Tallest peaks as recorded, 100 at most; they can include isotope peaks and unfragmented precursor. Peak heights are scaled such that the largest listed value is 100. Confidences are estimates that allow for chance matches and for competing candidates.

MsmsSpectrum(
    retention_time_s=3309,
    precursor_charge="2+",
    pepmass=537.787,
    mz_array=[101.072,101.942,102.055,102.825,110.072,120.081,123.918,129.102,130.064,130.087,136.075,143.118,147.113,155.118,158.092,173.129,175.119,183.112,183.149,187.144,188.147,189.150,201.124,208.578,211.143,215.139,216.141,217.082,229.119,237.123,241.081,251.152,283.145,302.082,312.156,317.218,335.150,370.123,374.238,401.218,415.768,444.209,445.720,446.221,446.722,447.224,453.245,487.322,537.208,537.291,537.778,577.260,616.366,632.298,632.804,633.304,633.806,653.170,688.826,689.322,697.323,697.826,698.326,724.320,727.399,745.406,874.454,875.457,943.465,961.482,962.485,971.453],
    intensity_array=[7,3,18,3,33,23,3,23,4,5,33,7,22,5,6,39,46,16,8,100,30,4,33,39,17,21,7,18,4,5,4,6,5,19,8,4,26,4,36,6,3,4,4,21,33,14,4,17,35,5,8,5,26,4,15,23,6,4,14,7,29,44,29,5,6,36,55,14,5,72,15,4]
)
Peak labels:
- imm E, 102.055
- y(1)-H2O, 129.102
- y(1)-NH3, 130.087
- y(1), 147.113
- a(2), 173.129
- b(2)-H2O, 183.112
- b(2), 201.124
- b(3)-H2O, 312.156
- y(3), 317.218
- y(4), 374.238
- y(5), 487.322
- y(6), 616.366
- y(7)-H2O, 727.399
- y(7), 745.406
- y(8), 874.454
- y(8) iso1, 875.457
- y(9)-H2O, 943.465
- y(9), 961.482
- y(9) iso1, 962.485
First choice: LSEEEIGGLK
Estimated probability: 99%
Lower-ranked matches: none
Monoisotopic mass: 1073.5605 Da
Share of listed intensity explained: 36%
Bond coverage: 8 of 9
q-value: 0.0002
Neutral mass: 1073.559 Da

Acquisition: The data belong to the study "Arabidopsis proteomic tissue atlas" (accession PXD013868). The sample was prepared from Arabidopsis thaliana. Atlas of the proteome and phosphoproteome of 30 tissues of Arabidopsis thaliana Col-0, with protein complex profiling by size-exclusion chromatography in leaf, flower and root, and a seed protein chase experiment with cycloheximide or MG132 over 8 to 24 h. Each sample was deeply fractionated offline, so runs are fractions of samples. Sample conditions: strain: Columbia-0; genotype: wild type. Proteins were subjected to digestion with trypsin. Fragmentation was carried out by HCD, with Q Exactive HF as the instrument.